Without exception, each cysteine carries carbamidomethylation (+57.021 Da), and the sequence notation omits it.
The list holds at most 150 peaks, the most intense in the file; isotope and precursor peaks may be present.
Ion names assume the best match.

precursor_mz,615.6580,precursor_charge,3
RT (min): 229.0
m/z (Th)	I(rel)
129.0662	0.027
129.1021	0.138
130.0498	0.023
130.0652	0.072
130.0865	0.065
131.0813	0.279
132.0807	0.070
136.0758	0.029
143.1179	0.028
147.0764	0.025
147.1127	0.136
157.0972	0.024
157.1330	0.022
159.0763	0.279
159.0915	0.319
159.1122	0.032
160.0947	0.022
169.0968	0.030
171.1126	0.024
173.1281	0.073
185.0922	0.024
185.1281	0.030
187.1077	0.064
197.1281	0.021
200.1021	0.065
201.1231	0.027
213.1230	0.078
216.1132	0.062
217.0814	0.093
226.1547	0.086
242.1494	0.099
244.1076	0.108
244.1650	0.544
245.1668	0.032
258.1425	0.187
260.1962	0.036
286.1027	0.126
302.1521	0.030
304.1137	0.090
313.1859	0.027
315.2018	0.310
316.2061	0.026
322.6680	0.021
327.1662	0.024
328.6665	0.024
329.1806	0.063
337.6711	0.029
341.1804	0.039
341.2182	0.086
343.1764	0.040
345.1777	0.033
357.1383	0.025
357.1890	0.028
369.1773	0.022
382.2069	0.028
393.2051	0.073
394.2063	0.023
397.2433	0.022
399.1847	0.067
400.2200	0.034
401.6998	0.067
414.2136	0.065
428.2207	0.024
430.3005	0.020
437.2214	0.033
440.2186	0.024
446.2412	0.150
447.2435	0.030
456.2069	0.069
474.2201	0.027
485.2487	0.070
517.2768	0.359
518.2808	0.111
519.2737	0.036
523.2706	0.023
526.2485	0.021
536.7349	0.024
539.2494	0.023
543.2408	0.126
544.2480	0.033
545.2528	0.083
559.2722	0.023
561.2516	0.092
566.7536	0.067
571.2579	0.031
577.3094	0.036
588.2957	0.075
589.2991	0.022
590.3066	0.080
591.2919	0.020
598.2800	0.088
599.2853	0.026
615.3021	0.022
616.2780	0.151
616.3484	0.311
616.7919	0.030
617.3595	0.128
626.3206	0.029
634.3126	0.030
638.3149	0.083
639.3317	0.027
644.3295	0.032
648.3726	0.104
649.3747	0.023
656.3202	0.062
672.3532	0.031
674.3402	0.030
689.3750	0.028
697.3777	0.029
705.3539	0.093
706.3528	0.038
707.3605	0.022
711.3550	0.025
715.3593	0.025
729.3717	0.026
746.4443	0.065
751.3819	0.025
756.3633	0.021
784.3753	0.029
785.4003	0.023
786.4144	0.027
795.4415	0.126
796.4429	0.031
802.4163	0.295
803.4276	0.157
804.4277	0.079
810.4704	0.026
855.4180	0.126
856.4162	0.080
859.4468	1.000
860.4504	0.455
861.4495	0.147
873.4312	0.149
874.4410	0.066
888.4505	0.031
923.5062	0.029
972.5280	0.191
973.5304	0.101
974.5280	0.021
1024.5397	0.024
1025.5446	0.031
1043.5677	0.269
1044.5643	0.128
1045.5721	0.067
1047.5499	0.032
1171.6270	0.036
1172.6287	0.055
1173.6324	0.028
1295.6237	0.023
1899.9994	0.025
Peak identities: y1 +K (147.1127), y2 +P (244.1650), y3 +A (315.2018), y4 +M (446.2412), y5 +A (517.2768), y7 +WV (802.4163), y8 +G (859.4468), y9 +L (972.5280), y10 +A (1043.5677), y11 +Q (1171.6270), b2 +SA (159.0763), b3 +V (258.1425), b4 +S (345.1777), b5 +E (474.2201), b6 +S (561.2516), b7 +I (674.3402), b9 +QA (873.4312), y1-H2O (129.1021), y1-NH3 (130.0865), y2-H2O (226.1547), y7-NH3 (785.4003), y7-NH3²⁺ (393.2051), b4-H2O (327.1662), b5-H2O (456.2069), b6-H2O (543.2408), b7-H2O (656.3202), b8-H2O (784.3753), b9-H2O (855.4180), a2 (131.0813), internal AV-CO (143.1179), internal AL-CO (157.1330), internal VS-CO (159.1122), internal AP (169.0968), internal AV (171.1126), internal SI-CO (173.1281), internal AL (185.1281), internal VS (187.1077), internal QA (200.1021), internal SI (201.1231), internal GW-CO (216.1132), internal SE (217.0814), internal IQ (242.1494), internal GW (244.1076), internal SES-H2O (286.1027), internal VAM (302.1521), internal SES (304.1137), internal IQA (313.1859), internal SIQ (329.1806), internal GWV (343.1764), internal LGW (357.1890), internal SIQA (400.2200), internal GWVA (414.2136), W immonium (159.0915), W immonium 13C (160.0947), y2 13C (245.1668), y3 13C (316.2061), y4 13C (447.2435), y5 13C (518.2808), b6-H2O 13C (544.2480), b9-H2O 13C (856.4162), y8 13C (860.4504), y8 13C2 (861.4495), b9 13C (874.4410), y9 13C (973.5304), y9 13C2 (974.5280), y10 13C (1044.5643), y10 13C2 (1045.5721)
Best match: SAVSESIQALGWVAMAPK, 99%
PTMs: none
Calculated mass: 1843.9502 Da
Matched intensity: 68%
Bond coverage: 15 of 17
Stretches of unproven order: S1-A2, W12-V13
Looks chimeric with: KTFEQALTGAFMSAVIK [z=3] - y2 (260.1962), y4 (430.3005), y6 (648.3726), b6 (705.3539), y7 (795.4415), y9 (923.5062), b10 (1047.5499)

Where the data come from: Species of origin: Homo sapiens. Experimental condition: material: peripheral blood mononuclear cell nuclear extract; treatment: none (nuclear proteome); extract: nuclear extract, FASP digest; method: label-free, SAX fractionation; fraction: SAX pH 6. The experiment used HCD for fragmentation.